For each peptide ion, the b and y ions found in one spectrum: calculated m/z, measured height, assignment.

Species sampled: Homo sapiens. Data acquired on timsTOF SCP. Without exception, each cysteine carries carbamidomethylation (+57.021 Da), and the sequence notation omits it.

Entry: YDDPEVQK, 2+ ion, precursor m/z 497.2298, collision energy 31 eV
275.171 55 y2
279.098 49 b2
374.240 38 y3
394.124 74 b3
503.282 33 y4
600.335 92 y5
620.220 29 b5
715.362 66 y6
719.288 31 b6
830.389 100 y7

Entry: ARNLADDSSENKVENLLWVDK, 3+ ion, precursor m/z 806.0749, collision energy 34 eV
361.208 43 y3
547.287 57 y4
660.372 53 y5
756.363 60 b7
878.927 77 b16++
935.469 30 b17++
1016.541 61 y8
1059.470 39 b10
1115.609 55 y9
1135.556 100 b20++

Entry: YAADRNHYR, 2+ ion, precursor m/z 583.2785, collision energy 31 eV
235.108 53 b2
338.182 41 y2
475.241 53 y3
577.273 39 b5
589.284 32 y4
691.316 61 b6
745.385 27 y5
828.375 62 b7
860.412 41 y6
991.438 100 b8

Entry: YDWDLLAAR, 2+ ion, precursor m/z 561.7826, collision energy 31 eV
279.098 57 b2
317.193 48 y3
430.277 29 y4
465.177 24 b3
543.361 74 y5
580.204 46 b4
658.388 100 y6
693.288 22 b5
844.468 64 y7
959.495 53 y8

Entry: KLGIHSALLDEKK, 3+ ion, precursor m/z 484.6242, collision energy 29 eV
242.186 69 b2
260.142 33 y4++
275.208 27 y2
318.695 91 b6++
354.214 72 b7++
404.250 94 y3
410.756 35 b8++
412.292 82 b4
519.277 36 y4
520.790 84 y9++
549.351 41 b5
589.332 100 b11++
632.361 65 y5
653.380 67 b12++
662.385 78 y12++
707.420 52 b7
745.445 83 y6
816.483 51 y7
820.504 96 b8
903.515 43 y8
1040.573 43 y9
1048.615 52 b10

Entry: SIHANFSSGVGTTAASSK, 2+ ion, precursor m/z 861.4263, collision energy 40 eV
338.182 74 b3
409.219 51 b4
523.262 100 b5
722.368 78 y8
757.363 10 b7
844.395 84 b8
965.490 90 y11
1052.522 72 y12

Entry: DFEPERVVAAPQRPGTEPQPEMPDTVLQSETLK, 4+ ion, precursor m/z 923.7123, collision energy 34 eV
260.197 22 y2
361.245 21 y3
409.735 24 y7++
490.287 10 y4
509.793 47 y9++
522.261 36 b9++
557.780 27 b10++
577.319 28 y5
606.306 34 b11++
615.832 100 y11++
681.353 41 y12++
705.378 18 y6
794.400 30 y14++
818.462 46 y7
906.956 25 y16++
917.530 10 y8
940.469 26 b17++
988.995 19 b18++
1018.578 13 y9
1043.516 18 b9
1053.024 62 b19++
1101.551 37 b20++
1114.553 20 b10
1166.072 26 b21++
1230.658 18 y11
1231.592 27 b22++
1361.698 8 y12
1587.793 20 y14

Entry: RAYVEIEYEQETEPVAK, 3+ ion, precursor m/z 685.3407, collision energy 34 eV
391.209 30 b3
414.271 60 y4
431.227 40 b7++
451.235 32 y8++
490.277 22 b4
512.759 25 b8++
515.756 23 y9++
543.314 19 y5
577.280 21 b9++
619.320 83 b5
641.309 23 b10++
644.361 52 y6
705.830 42 b11++
718.351 17 y12++
732.404 45 b6
756.354 58 b12++
773.404 19 y7
832.407 19 y14++
861.446 100 b7
901.463 36 y8
1024.510 18 b8
1030.505 14 y9
1153.552 14 b9
1193.568 11 y10
1322.611 4 y11